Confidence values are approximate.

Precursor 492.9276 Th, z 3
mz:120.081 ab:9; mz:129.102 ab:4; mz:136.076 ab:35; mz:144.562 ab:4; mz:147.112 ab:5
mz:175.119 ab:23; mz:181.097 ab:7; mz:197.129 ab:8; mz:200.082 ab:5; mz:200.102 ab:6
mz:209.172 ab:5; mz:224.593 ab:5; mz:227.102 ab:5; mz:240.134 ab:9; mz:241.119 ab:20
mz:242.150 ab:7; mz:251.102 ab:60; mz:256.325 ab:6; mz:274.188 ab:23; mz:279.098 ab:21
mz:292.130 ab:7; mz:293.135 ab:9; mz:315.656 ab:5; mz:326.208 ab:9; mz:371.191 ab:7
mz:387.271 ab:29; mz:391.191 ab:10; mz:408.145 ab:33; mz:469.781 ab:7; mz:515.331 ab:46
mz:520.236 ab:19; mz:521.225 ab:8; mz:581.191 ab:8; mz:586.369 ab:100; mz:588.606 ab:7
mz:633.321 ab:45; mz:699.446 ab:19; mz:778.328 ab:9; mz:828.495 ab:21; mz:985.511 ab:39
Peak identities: y1 +R at 175.119; y2 +V at 274.188; y3 +I at 387.271; y4 +Q at 515.331; y5 +A at 586.369; y6 +L at 699.446; y7 +E at 828.495; b2 +DY at 279.098; b3 +E at 408.145; b4 +L at 521.225; b6 +QE at 778.328; a2 at 251.102; internal AQ at 200.102; internal LQ at 242.150; internal ELQ at 371.191; Imm-Y at 136.076
Top candidate: DYELQELAQIVR
Confidence: very strong
Modified residues: none
Calculated monoisotopic mass: 1475.7620 Da
Explained intensity: 63%
Bond coverage: 10 of 11
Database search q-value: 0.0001

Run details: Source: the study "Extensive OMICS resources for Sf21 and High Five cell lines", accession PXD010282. Organisms in this study: Spodoptera frugiperda and Trichoplusia ni. The protease here was trypsin. The software merged each recognised isotope cluster into one peak at charge 1.